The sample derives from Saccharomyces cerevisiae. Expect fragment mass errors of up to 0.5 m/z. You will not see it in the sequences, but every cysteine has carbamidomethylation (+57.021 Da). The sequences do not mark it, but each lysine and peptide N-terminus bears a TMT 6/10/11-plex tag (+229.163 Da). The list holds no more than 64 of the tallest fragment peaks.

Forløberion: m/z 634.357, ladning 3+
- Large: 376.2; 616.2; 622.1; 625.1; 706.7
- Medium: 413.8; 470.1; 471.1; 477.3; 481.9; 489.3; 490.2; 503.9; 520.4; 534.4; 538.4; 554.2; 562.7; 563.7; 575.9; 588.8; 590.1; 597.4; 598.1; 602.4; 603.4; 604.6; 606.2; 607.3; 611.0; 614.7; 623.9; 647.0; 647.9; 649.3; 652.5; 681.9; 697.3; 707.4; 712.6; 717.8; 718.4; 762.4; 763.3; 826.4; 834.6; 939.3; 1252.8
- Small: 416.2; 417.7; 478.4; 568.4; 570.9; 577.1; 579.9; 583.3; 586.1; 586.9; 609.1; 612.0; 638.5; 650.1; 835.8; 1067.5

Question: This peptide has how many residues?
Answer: Length: 13 residues.

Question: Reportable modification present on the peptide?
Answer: No, none to report.

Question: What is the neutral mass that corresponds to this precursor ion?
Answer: The calculation (m/z − 1.00728) × 3 returns 1900.049 Da.

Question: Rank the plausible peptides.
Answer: VAAPEELQGQCLK, almost certain

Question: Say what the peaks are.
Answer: [(376.2, "y(1)"), (489.3, "y(2)"), (649.3, "y(3)"), (834.6, "y(5)"), (417.7, "y(5) 2+"), (538.4, "y(7) 2+"), (568.4, "b(4)"), (697.3, "b(5)"), (826.4, "b(6)"), (413.8, "b(6) 2+"), (939.3, "b(7)"), (470.1, "b(7) 2+"), (1067.5, "b(8)"), (534.4, "b(8) 2+"), (562.7, "b(9) 2+"), (763.3, "b(12) 2+"), (706.7, "b(11) 2+ or y(10)-H2O 2+"), (650.1, "y(3) iso1")]

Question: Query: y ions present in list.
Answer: y1, y2, y3, y5 and y7.

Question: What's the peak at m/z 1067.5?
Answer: m/z: 1067.5 | Ion: b(8) | Description: the first 8 residues (VAAPEELQ), charge 1+